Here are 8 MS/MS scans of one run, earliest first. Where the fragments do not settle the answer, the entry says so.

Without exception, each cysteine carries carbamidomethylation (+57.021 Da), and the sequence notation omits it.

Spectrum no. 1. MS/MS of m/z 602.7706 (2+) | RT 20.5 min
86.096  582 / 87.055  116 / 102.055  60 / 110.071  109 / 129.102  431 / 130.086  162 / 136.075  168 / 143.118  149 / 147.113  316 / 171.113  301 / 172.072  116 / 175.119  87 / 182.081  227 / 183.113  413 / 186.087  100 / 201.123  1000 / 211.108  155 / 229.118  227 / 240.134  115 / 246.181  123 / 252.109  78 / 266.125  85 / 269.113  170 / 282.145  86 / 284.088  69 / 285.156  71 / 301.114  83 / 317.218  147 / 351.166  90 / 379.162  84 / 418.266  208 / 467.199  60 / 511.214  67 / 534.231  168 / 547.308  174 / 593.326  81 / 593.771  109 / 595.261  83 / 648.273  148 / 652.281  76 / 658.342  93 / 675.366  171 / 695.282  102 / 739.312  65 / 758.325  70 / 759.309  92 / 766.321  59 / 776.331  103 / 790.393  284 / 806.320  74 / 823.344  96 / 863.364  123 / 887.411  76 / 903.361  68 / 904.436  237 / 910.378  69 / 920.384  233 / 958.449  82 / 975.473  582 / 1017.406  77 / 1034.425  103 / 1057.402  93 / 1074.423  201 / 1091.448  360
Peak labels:
mz,ion
182.081,y1 +Y
269.113,y2 +S
534.231,y4 +HQ
648.273,y5 +N
776.331,y6 +Q
863.364,y7 +S
920.384,y8 +G
1034.425,y9 +N
1091.448,y10 +G
171.113,b2 +LG
285.156,b3 +N
379.162,y3-H2O
758.325,y6-H2O
759.309,y6-NH3
903.361,y8-NH3
1017.406,y9-NH3
1074.423,y10-NH3
143.118,a2
593.771,parent-H2O++
467.199,internal-SQNH
86.096,L/I immonium
87.055,N immonium
110.071,H immonium
136.075,Y immonium
Shortlist: {"LGNGSQNHQSY": "secure"}
Modified residues: none; Intensity explained: 37%

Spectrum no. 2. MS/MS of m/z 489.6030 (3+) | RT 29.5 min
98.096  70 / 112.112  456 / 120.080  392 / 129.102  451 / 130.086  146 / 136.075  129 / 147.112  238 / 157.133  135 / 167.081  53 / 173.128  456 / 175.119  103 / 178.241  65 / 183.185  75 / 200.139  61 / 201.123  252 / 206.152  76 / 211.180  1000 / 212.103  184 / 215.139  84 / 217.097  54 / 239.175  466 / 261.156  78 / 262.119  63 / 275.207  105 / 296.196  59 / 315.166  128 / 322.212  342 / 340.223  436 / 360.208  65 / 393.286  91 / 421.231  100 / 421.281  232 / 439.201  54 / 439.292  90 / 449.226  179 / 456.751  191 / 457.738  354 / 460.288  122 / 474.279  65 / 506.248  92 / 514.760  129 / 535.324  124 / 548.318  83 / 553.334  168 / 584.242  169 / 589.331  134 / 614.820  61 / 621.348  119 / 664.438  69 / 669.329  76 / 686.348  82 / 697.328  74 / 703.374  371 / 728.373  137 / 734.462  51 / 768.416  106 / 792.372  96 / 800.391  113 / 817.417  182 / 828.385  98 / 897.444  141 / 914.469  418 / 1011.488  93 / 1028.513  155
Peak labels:
mz,ion
147.112,y1 +K
275.207,y2 +K
460.288,y4 +NA
589.331,y5 +E
703.374,y6 +N
817.417,y7 +N
914.469,y8 +P
457.738,y8++
1028.513,y9 +N
514.760,y9++
614.820,y11++ +TV
239.175,b2 +[Delta:H(2)C(2)]-VL
340.223,b3 +T
439.292,b4 +V
553.334,b5 +N
129.102,y1-H2O
130.086,y1-NH3
686.348,y6-NH3
800.391,y7-NH3
897.444,y8-NH3
449.226,y8-NH3++
1011.488,y9-NH3
506.248,y9-NH3++
322.212,b3-H2O
421.281,b4-H2O
535.324,b5-H2O
98.096,a1
211.180,a2
173.128,internal-TV-CO
200.139,internal-AK
201.123,internal-TV
212.103,internal-NP
215.139,internal-LT
315.166,internal-TVN
Shortlist: {"[Delta:H(2)C(2)]-VLTVNPNNENAKK": "probable"}
Modified residues: an acetaldehyde adduct on the N-terminus; Intensity explained: 69%

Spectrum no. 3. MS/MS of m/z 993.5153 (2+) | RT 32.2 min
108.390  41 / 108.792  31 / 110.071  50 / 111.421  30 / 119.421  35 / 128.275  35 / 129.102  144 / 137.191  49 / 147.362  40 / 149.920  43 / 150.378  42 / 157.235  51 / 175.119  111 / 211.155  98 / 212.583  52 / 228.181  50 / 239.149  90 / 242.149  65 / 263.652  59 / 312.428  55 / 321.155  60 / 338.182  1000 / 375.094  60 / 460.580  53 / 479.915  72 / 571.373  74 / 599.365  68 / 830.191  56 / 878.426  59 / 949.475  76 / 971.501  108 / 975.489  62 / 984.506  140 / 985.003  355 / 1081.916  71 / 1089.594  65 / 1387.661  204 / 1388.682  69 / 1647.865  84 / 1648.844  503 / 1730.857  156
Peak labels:
mz,ion
175.119,y1 +R
338.182,y2 +Y
1387.661,y12
1730.857,y15 +PFV
599.365,b5
1648.844,b15
321.155,y2-NH3
239.149,b2-NH3
228.181,a2
571.373,a5
984.506,parent-H2O++
985.003,parent-NH3++
110.071,H immonium
Shortlist: {"RVPFVPQ[Deamidated]HTLAANTDYR": "uncertain", "RVPFVPQHTLAAN[Deamidated]TDYR": "outside chance"}
Localization is not certain.

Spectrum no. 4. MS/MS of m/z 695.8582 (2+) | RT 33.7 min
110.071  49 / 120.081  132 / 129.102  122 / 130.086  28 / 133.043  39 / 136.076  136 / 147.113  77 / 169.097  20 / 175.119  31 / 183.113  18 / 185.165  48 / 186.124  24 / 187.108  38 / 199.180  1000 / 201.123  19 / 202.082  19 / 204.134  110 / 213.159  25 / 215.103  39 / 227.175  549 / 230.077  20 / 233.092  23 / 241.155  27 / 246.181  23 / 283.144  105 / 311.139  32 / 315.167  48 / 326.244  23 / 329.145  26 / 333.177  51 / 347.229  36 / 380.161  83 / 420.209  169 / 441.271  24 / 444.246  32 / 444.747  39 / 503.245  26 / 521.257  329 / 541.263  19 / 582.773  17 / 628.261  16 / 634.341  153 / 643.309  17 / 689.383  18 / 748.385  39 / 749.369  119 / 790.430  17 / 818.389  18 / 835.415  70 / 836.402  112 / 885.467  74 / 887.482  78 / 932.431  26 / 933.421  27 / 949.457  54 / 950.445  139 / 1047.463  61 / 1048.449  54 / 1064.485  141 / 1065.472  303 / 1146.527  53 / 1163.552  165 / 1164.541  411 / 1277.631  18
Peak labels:
mz,ion
147.113,y1 +K
204.134,y2 +G
333.177,y3 +E
420.209,y4 +S
521.257,y5 +T
634.341,y6 +I
749.369,y7 +N[Deamidated]
836.402,y8 +S
950.445,y9 +N
1065.472,y10 +D
1164.541,y11 +V
582.773,y11++
1277.631,y12 +I
227.175,b2 +LI
326.244,b3 +V
441.271,b4 +D
129.102,y1-H2O
130.086,y1-NH3
186.124,y2-H2O
187.108,y2-NH3
315.167,y3-H2O
503.245,y5-H2O
818.389,y8-H2O
932.431,y9-H2O
933.421,y9-NH3
1047.463,y10-H2O
1048.449,y10-NH3
1146.527,y11-H2O
199.180,a2
185.165,internal-IV-CO
202.082,internal-NS
213.159,internal-IV
215.103,internal-VD
230.077,internal-DN
329.145,internal-VDN
Shortlist: {"LIVDNSN[Deamidated]ITSEGK": "probable", "LIVDN[Deamidated]SNITSEGK": "outside chance"}
Localization is not certain.
Modified residues: deamidation on N7; Intensity explained: 74%

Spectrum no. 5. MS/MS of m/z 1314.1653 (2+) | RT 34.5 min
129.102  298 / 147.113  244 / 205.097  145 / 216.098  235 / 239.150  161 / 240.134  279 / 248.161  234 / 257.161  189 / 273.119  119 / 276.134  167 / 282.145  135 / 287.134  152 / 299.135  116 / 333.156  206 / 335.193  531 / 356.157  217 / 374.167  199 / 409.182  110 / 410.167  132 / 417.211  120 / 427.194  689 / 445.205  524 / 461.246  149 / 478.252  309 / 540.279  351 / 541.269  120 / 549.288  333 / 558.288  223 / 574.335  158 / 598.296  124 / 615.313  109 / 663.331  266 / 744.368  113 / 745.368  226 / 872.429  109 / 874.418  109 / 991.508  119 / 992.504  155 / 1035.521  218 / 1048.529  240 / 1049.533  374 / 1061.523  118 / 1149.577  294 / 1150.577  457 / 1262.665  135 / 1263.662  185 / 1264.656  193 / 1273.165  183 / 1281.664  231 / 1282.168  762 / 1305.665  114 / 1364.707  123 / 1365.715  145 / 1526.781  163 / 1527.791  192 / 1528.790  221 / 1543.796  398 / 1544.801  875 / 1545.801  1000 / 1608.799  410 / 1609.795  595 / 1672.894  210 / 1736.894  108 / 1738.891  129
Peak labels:
mz,ion
147.113,y1 +K
248.161,y2 +T
335.193,y3 +S
273.119,b3 +GTN
374.167,b4 +T
445.205,b5 +A
558.288,b6 +I
615.313,b7 +G
129.102,y1-H2O
356.157,b4-H2O
427.194,b5-H2O
540.279,b6-H2O
744.368,b8-H2O
872.429,b9-H2O
1543.796,b15-H2O
417.211,a5
216.098,internal-TGG
287.134,internal-NTA
333.156,internal-GFQ
745.368,b8-H2O M+1
1544.801,b15-H2O M+1
1545.801,b15-H2O M+2
Shortlist: {"GTNTAIGFQKPMTITGGGTLDVESTK picked at isotope +3": "probable"}
Modified residues: none; Intensity explained: 44%

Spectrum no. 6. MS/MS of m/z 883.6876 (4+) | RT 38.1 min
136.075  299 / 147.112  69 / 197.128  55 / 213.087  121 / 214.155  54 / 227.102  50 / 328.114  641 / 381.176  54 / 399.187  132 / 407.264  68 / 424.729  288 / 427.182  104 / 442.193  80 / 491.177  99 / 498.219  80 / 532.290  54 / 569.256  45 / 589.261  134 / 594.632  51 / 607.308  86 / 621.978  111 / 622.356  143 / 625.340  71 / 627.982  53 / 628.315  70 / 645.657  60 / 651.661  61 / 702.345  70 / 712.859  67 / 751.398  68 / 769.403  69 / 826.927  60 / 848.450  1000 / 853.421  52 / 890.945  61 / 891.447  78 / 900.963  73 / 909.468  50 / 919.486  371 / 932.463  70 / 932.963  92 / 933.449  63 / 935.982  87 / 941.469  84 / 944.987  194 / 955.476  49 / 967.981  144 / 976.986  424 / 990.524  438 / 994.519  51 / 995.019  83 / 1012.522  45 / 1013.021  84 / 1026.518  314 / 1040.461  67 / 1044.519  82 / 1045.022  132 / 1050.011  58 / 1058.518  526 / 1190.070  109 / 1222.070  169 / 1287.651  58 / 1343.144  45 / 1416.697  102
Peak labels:
mz,ion
147.112,y1 +K
407.264,y3 +FI
622.356,y5 +SQ
751.398,y6 +E
848.450,y7 +P
424.729,y7++
919.486,y8 +A
990.524,y9 +A
1416.697,y13
625.340,b5
1287.651,b11
712.859,b12++ +H
769.403,b13++ +L
890.945,b15++ +NE
941.469,b16++ +T
627.982,b16+++
976.986,b17++ +A
651.661,b17+++
1058.518,b18++ +Y
1222.070,b21++ +PDD
932.463,b16-H2O++
932.963,b16-NH3++
967.981,b17-H2O++
1050.011,b18-NH3++
213.087,internal-PD
227.102,internal-PE
328.114,internal-PDD
427.182,internal-PDDV
442.193,internal-PESQ
491.177,internal-YPDD
498.219,internal-PDDVA
569.256,internal-PDDVAA
589.261,internal-PESQF
702.345,internal-PESQFI
136.075,Y immonium
628.315,b16+++ M+1
891.447,b15++ M+1
Shortlist: {"KRQPDMVM[Dioxidation]VAVHLNETAYPDDVAAPESQFIK": "uncertain", "KRQPDM[Dioxidation]VMVAVHLNETAYPDDVAAPESQFIK": "outside chance"}
Localization is not certain.

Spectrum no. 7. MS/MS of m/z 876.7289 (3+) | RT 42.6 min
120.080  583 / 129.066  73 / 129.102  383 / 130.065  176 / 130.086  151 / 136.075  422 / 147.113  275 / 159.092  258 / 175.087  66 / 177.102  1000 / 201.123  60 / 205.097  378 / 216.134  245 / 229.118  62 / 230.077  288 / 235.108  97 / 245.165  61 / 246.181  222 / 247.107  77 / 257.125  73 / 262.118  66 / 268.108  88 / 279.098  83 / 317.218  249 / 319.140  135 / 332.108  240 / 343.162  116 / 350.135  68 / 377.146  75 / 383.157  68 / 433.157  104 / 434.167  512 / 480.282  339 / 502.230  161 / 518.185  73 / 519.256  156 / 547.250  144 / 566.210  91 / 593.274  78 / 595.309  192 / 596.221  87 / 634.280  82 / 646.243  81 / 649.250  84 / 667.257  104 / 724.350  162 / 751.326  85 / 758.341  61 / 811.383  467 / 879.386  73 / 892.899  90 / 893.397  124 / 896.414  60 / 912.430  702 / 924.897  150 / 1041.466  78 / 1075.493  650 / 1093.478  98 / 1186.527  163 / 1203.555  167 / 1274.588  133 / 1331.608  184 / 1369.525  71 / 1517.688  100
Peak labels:
mz,ion
147.113,y1 +K
246.181,y2 +V
317.218,y3 +A
480.282,y4 +Y
595.309,y5 +D
724.350,y6 +E
811.383,y7 +S
912.430,y8 +T
1075.493,y9 +Y
1203.555,y10 +Q
1274.588,y11 +A
1331.608,y12 +G
1517.688,y13 +W
1041.466,y17++
205.097,b2 +GF
319.140,b3 +N
434.167,b4 +D
547.250,b5 +I
634.280,b6 +S
129.102,y1-H2O
130.086,y1-NH3
1186.527,y10-NH3
593.274,y10-H2O++
924.897,y15-H2O++
1093.478,b9-H2O
177.102,a2
519.256,a5
129.066,internal-GA
201.123,internal-IS
216.134,internal-SK
229.118,internal-DI
230.077,internal-ND
235.108,internal-YA
257.125,internal-GAQ
262.118,internal-FN
279.098,internal-DY
332.108,internal-SED
343.162,internal-NDI
350.135,internal-DYA
377.146,internal-FND
433.157,internal-TSED
120.080,F immonium
136.075,Y immonium
159.092,W immonium
Shortlist: {"GFNDISKWM[Dioxidation]WGAQYTSEDYAVK": "uncertain", "GFNDISKW[Dioxidation]MWGAQYTSEDYAVK": "uncertain"}
Localization is not certain.

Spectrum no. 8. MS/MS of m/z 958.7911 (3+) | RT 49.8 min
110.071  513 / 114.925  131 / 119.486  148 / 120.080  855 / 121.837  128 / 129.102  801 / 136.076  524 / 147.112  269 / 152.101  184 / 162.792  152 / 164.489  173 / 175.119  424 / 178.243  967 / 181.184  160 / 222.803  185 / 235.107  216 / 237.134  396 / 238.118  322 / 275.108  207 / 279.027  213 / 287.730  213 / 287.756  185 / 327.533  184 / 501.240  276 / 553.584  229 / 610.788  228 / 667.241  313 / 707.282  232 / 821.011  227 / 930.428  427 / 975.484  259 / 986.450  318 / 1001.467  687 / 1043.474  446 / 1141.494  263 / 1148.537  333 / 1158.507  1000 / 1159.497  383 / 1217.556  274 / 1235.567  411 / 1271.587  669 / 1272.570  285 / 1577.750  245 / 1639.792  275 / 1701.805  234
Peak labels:
mz,ion
147.112,y1 +K
986.450,y7
1043.474,y8 +G
1158.507,y9 +N[Deamidated]
1271.587,y10 +L
1639.792,y14
237.134,b2 +VH
930.428,b8
1001.467,b9 +A
501.240,b9++
1148.537,b10 +F
1235.567,b11 +S
129.102,y1-H2O
1217.556,b11-H2O
235.107,internal-FS
110.071,H immonium
120.080,F immonium
136.076,Y immonium
Shortlist: {"VHYDNSTLAFSPSAILN[Deamidated]GFMNFHYK": "probable"}
Modified residues: deamidation on N17; Intensity explained: 56%

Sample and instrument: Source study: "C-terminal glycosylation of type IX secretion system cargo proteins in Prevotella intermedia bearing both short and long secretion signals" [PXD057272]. Biological source: Prevotella intermedia ATCC 25611 = DSM 20706. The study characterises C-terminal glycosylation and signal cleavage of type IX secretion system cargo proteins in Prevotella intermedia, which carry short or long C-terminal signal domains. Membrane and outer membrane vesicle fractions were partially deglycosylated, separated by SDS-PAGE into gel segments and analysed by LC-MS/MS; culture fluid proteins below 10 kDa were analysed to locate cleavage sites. The sample: strain: ATCC 25611; medium: brain-heart infusion and tryptic soy broth with hemin, vitamin K and cysteine; time: 24 h growth. Protease used: trypsin. Recorded on Orbitrap Fusion Lumos.